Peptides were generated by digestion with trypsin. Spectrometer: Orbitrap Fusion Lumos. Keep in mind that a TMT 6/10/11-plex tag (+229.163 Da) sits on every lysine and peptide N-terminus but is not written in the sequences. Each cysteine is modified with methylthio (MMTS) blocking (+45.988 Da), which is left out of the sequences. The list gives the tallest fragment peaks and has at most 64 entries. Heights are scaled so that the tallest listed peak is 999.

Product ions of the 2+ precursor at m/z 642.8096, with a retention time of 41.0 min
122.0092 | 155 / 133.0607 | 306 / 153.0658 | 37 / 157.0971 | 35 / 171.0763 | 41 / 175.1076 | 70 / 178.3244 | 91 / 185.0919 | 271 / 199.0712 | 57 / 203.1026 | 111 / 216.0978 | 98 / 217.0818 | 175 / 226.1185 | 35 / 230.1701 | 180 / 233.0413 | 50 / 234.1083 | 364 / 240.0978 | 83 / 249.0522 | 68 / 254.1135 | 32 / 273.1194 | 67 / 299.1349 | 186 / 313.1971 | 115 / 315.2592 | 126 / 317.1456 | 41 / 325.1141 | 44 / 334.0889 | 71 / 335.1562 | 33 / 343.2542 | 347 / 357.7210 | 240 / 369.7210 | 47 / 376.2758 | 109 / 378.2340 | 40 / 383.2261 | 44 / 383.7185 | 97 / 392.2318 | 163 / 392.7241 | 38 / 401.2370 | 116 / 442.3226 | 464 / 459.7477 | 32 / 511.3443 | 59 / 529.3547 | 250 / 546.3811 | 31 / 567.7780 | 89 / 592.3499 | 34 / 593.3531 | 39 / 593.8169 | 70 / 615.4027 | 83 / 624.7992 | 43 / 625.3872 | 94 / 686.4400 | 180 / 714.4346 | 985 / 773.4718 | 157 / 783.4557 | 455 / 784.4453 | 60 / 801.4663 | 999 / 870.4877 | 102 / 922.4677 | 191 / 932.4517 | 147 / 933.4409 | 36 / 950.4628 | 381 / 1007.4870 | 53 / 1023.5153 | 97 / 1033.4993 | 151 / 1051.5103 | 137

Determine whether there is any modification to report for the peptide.
No modification to report.

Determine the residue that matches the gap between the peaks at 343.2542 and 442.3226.
Measured gap 99.0684 versus residue mass 99.0684: a match to valine (V).

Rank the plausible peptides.
IVSNASCTTN
How sure: confident

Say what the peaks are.
133.0607: y1, 175.1076: int. TT-CO, 185.0919: int. TT-H2O, 203.1026: int. TT, 216.0978: y2-H2O, 217.0818: y2-NH3, 230.1701: intact tag, 234.1083: y2, 273.1194: int. SNA, 315.2592: a1, 317.1456: y3-H2O, 335.1562: y3, 343.2542: b1, 442.3226: b2, 511.3443: b3-H2O, 529.3547: b3, 625.3872: b4-H2O, 686.4400: a5, 714.4346: b5, 773.4718: a6, 783.4557: b6-H2O, 784.4453: b6-NH3, 801.4663: b6, 922.4677: a7, 932.4517: b7-H2O, 933.4409: b7-NH3, 950.4628: b7, 1023.5153: a8, 1033.4993: b8-H2O, 1051.5103: b8

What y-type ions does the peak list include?
y1, y2 and y3.